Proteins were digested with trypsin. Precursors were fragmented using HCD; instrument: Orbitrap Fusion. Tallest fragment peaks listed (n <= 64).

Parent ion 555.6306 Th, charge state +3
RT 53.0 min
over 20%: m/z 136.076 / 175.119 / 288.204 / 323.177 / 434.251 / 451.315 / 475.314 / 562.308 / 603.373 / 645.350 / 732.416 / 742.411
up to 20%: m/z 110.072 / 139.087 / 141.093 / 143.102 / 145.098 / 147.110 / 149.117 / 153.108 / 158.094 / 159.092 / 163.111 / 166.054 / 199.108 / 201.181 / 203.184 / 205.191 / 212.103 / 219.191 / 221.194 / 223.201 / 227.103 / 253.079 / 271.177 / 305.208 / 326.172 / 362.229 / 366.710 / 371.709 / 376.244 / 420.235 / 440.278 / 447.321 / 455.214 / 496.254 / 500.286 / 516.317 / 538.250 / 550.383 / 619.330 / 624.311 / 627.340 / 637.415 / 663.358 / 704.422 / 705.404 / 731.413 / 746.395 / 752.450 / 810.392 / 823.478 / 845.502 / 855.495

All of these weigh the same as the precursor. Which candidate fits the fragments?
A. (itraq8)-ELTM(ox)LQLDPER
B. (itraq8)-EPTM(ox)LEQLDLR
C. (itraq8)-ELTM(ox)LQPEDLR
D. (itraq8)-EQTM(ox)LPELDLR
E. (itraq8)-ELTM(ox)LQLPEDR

D
In terms of matched b and y ions, the counts are 2 for A, 4 for B, 3 for C, 12 for D and 2 for E.

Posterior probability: 0.99
What each peak is: y1-NH3 158.094, y1 175.119, PE-CO internal 199.108, PE internal 227.103, y2-NH3 271.177, y2 288.204, y5^2 323.177, y6^2 371.709, b1 434.251, PELD internal 455.214, y4 516.317, b2 562.308, y5-H2O 627.340, y5 645.350, b3 663.358, y6 742.411, b4-CH4SO 746.395, b4 810.392, y7 855.495